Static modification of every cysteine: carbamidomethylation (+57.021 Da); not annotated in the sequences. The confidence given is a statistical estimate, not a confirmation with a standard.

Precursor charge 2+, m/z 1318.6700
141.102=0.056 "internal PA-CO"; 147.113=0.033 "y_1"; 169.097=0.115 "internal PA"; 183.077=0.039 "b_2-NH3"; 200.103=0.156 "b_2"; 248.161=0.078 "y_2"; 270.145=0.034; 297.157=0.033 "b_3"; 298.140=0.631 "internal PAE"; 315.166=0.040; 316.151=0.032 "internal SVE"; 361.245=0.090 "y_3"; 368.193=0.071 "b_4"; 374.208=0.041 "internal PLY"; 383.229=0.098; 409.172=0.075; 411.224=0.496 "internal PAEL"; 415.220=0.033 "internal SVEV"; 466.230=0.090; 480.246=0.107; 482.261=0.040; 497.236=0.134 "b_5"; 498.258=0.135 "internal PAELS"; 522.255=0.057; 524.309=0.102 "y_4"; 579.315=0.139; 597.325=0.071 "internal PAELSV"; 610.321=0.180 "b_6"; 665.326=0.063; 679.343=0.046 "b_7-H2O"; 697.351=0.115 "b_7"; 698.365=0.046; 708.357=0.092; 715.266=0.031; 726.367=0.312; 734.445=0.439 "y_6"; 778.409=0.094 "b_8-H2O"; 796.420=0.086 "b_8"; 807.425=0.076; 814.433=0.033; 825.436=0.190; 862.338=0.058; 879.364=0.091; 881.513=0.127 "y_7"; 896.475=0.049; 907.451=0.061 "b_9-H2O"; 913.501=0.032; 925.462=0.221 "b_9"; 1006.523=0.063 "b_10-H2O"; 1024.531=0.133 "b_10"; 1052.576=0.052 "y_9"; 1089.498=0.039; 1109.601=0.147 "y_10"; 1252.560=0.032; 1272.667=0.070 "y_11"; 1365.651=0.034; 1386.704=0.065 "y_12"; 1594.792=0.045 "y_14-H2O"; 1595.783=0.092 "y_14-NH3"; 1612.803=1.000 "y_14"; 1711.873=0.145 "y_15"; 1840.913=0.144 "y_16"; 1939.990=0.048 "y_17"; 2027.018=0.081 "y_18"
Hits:
1. AQPAELSVEVPENYGGNFPLYLTK - high
Calculated monoisotopic mass: 2635.3170 Da
Cleavages seen: 19 of 23
Organism: Homo sapiens
Precursor neutral mass: 2635.325 Da

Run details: The material is from Homo sapiens. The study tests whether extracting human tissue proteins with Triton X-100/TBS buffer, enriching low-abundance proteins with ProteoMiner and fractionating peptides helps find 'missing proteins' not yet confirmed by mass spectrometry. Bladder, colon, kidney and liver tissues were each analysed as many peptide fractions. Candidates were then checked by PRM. Recorded for this sample: material: kidney tissue; method: LC-MS/MS, Q Exactive HF. The peptides result from digestion with trypsin. Fragment ions were generated by HCD.